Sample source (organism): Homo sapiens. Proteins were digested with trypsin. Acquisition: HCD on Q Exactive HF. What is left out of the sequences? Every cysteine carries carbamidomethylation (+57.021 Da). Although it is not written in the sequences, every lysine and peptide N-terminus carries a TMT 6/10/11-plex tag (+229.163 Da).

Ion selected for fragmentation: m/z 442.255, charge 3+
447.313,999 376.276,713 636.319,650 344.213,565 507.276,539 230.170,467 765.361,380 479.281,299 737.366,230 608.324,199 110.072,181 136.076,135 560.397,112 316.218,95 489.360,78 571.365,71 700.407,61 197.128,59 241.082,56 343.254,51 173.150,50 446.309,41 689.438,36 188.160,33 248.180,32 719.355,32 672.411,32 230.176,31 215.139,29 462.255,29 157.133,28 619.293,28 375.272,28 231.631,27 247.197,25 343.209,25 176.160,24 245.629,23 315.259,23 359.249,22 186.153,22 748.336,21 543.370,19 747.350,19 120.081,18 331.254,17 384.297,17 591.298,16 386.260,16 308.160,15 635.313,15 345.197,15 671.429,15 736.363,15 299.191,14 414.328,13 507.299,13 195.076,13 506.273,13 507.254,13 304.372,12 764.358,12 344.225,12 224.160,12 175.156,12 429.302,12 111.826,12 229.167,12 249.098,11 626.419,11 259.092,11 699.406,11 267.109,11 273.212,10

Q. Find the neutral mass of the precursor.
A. The m/z less the proton mass (1.00728), all multiplied by 3, is 1323.743 Da.

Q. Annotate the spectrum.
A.
| m/z | ion |
|---|---|
| 376.276 | y1+ |
| 447.313 | y2+ |
| 224.160 | y2++ |
| 560.397 | y3+ |
| 689.438 | y4+ |
| 344.213 | b1+ |
| 507.276 | b2+ |
| 636.319 | b3+ |
| 765.361 | b4+ |
| 359.249 | y1-NH3+ |
| 429.302 | y2-H2O+ |
| 543.370 | y3-NH3+ |
| 671.429 | y4-H2O+ |
| 672.411 | y4-NH3+ |
| 619.293 | b3-NH3+ |
| 747.350 | b4-H2O+ |
| 748.336 | b4-NH3+ |
| 316.218 | a1+ |
| 479.281 | a2+ |
| 608.324 | a3+ |
| 737.366 | a4+ |
| 241.082 | int. EE-H2O |
| 259.092 | int. EE |
| 136.076 | immonium Y |
| 230.170 | cleaved tag |

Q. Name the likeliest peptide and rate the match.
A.
1. NYEEIAK, 0.99

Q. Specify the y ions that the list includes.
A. y1, y2, y3 and y4.